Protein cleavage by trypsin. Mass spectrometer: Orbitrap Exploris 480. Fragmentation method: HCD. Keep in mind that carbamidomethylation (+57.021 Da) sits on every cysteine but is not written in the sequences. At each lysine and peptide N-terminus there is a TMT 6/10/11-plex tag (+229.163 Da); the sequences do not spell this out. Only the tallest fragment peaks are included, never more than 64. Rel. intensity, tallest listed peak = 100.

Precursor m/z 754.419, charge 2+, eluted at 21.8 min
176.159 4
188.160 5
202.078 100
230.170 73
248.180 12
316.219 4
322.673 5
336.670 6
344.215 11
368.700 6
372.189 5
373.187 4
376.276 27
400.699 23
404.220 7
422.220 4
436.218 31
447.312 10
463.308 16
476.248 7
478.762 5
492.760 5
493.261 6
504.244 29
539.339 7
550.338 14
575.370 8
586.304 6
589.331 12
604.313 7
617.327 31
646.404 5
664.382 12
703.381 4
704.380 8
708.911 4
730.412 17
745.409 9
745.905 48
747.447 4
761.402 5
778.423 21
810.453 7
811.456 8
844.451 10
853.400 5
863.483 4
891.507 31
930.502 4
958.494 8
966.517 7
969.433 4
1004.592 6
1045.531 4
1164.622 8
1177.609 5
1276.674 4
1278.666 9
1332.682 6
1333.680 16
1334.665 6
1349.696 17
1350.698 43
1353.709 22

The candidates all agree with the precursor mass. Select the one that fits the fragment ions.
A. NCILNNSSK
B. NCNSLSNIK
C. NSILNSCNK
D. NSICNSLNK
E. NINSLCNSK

Pick A, NCILNNSSK.

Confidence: 99%
Labelled peaks:
- 230.170: intact tag
- 316.219: a1
- 344.215: b1
- 376.276: y1
- 463.308: y2
- 476.248: a2
- 504.244: b2
- 550.338: y3
- 589.331: a3
- 617.327: b3
- 664.382: y4
- 730.412: b4
- 745.409: p-H2O++
- 745.905: p-NH3++
- 761.402: y5-NH3
- 778.423: y5
- 844.451: b5
- 891.507: y6
- 930.502: a6
- 958.494: b6
- 1004.592: y7
- 1045.531: b7
- 1164.622: y8